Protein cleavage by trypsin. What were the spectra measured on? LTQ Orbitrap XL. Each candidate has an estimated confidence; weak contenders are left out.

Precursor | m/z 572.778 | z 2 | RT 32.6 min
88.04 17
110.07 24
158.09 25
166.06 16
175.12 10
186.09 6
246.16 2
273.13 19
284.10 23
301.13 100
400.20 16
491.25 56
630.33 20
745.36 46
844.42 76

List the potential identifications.
1. YHVDQGQAAR (almost certain)

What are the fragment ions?
175.12 = y1; 246.16 = y2; 630.33 = y6; 745.36 = y7; 844.42 = y8; 491.25 = y9++; 301.13 = b2; 400.20 = b3; 158.09 = y1-NH3; 273.13 = a2; 186.09 = QG internal; 88.04 = Imm-D; 110.07 = Imm-H

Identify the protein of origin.
Exopolyphosphatase (ppx, Q88CG5), residues 326 to 335.